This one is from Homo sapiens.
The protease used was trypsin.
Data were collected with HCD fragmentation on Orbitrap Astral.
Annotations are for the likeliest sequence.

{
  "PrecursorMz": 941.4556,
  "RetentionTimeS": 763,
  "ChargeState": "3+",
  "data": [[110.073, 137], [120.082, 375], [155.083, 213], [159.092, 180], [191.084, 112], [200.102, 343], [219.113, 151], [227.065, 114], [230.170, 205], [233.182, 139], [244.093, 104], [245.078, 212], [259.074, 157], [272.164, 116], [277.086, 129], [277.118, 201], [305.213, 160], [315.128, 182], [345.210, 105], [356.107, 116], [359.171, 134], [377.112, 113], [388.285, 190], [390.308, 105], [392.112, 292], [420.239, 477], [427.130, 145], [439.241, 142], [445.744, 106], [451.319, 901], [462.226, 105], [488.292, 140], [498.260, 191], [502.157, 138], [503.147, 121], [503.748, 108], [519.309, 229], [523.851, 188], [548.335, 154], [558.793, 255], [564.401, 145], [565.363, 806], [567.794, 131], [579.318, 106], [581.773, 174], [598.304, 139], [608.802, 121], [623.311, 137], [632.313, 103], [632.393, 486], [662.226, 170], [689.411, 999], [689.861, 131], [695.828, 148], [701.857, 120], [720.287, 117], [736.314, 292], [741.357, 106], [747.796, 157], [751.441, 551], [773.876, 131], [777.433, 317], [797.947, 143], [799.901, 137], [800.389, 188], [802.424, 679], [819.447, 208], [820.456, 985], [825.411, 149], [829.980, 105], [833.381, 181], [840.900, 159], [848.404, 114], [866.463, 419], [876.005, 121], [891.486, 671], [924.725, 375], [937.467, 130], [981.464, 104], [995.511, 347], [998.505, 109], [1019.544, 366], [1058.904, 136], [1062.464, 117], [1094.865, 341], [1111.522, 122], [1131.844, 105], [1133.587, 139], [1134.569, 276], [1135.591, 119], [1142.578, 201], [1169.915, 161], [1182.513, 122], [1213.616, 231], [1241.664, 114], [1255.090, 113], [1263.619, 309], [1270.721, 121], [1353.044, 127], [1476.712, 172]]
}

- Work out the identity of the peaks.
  [(451.319, "y1 +K[+304.2071]"), (565.363, "y2 +N"), (751.441, "y3 +W"), (866.463, "y4 +D"), (995.511, "y5 +E"), (498.260, "y5++"), (1142.578, "y6 +F"), (1213.616, "y7 +A"), (420.239, "b1 +[+304.2071]-D"), (519.309, "b2 +V"), (632.393, "b3 +L"), (689.411, "b4 +G"), (820.456, "b5 +M"), (891.486, "b6 +A"), (1019.544, "b7 +Q"), (1134.569, "b8 +D"), (1263.619, "b9 +E"), (548.335, "y2-NH3"), (598.304, "y7-H2O++"), (200.102, "int(AQ)"), (219.113, "int(AF)"), (227.065, "int(DE-H2O)"), (244.093, "int(QD)"), (245.078, "int(DE)"), (259.074, "int(EM[+15.9949]-H2O)"), (277.086, "int(EM[+15.9949])"), (277.118, "int(FE)"), (315.128, "int(AQD)"), (392.112, "int(DEM[+15.9949])"), (120.082, "imm(F)"), (159.092, "imm(W)"), (305.213, "intact tag")]

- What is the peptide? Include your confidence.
  #1 [+304.2071]-DVLGMAQDEM[+15.9949]AQAFEDWNK[+304.2071], 0.99

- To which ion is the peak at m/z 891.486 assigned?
  The identity of the m/z 891.486 peak is b6: the first 6 residues (DVLGMA), charge 1+.

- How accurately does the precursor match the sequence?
  Theoretical m/z = 941.4589, thus error = -3.5 ppm.